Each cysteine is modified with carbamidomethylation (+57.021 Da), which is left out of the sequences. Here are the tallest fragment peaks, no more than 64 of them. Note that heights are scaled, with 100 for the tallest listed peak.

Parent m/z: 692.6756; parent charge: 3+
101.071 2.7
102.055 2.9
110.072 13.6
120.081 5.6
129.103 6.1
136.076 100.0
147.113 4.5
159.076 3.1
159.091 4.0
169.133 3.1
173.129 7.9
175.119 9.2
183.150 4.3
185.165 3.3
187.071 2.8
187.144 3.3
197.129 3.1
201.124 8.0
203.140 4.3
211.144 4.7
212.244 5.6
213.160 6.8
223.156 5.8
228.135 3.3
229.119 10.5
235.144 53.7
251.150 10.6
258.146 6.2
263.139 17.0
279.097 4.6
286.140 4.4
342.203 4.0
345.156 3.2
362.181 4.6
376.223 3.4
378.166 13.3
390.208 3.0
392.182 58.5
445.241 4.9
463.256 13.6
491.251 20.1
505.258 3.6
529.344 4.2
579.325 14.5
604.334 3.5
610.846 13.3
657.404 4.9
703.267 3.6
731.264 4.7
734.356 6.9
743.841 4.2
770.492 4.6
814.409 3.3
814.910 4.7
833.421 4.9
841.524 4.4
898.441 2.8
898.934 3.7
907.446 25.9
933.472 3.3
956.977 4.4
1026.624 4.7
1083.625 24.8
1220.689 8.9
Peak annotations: 175.119 (y1 +R), 529.344 (y4 +QLI), 657.404 (y5 +Q), 770.492 (y6 +L), 841.524 (y7 +A), 1083.625 (y10 +GGQ), 1220.689 (y11 +H), 610.846 (y11(2+)), 814.409 (y14(2+) +DEY), 907.446 (y16(2+) +GE), 956.977 (y17(2+) +V), 263.139 (b2 +YV), 898.441 (y16-H2O(2+)), 898.934 (y16-NH3(2+)), 235.144 (a2), 159.076 (internal-GE-CO), 187.071 (internal-GE), 286.140 (internal-VGE), 101.071 (imm. Q), 102.055 (imm. E), 110.072 (imm. H), 136.076 (imm. Y), 814.910 (y14(2+) 13C)
Rank 1: YVGEDEYHGGQALQQLIR - very high, 99%
Mods: none
Formula: C91H138N26O30
Calculated monoisotopic mass: 2075.0072 Da
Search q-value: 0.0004
Protein: Ribosome-associated complex subunit SSZ1 (SSZ1, P38788)
Organism: Saccharomyces cerevisiae
Specificity: one end was not made by the enzyme
Stretches of unproven order: G3-E4, D5-Y7, G9-Q11, Q15-I17

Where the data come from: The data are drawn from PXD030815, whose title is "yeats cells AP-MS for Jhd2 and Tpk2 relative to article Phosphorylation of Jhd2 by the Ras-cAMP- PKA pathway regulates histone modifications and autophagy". The sample under study is from Saccharomyces cerevisiae. Recorded for this sample: material: affinity-purified protein complexes from cell lysate; medium: YPD rich medium; time: grown to OD600 1.0; extract: anti-FLAG or IgG bead affinity purification, on-bead trypsin digest. Digest: trypsin. Instrument used: Q Exactive HF. Fragmentation used: HCD.